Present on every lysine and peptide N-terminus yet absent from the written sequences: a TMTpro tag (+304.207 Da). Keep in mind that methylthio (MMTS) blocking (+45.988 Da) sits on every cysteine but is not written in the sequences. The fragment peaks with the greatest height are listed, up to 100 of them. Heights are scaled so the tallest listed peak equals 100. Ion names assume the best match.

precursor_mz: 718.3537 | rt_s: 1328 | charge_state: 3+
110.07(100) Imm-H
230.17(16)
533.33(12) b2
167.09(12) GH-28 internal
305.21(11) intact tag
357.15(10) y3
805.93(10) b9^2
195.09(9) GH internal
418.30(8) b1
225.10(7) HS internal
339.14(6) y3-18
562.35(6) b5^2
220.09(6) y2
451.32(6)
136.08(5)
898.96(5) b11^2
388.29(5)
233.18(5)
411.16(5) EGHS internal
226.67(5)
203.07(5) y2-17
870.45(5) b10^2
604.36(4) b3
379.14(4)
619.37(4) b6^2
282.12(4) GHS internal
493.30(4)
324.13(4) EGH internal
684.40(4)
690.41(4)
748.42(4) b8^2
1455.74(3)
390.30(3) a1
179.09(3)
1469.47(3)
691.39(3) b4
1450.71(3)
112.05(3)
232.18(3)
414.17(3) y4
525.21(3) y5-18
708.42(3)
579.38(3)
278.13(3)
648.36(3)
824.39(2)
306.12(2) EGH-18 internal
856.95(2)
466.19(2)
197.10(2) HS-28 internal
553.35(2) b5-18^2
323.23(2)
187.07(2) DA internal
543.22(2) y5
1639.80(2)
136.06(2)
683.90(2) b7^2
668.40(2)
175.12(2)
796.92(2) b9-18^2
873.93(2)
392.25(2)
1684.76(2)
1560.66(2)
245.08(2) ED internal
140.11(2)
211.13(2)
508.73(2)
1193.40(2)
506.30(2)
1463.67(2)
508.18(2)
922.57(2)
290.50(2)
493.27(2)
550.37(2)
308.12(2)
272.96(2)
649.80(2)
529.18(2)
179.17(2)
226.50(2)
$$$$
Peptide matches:
1. IDASKNEEDEGHSN (almost certain, 99%)
Elemental formula: C76[13C]14H143N21[15N]4O35 | Error: -6.3 ppm | Matched intensity: 65% | Bonds covered: 12 of 13 | Protein: Heterogeneous nuclear ribonucleoprotein D0 (HNRNPD, Q14103) | Residues: 68-81 | Neutral mass: 2152.039 Da | Order not fixed by the main ion series: S13-N14

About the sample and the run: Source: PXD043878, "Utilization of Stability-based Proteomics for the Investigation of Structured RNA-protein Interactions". The sample comes from Homo sapiens. The sample: strain: LNCaP; material: nuclear lysate. Cleaved with trypsin. Precursors were fragmented using HCD; instrument: Orbitrap Exploris 480.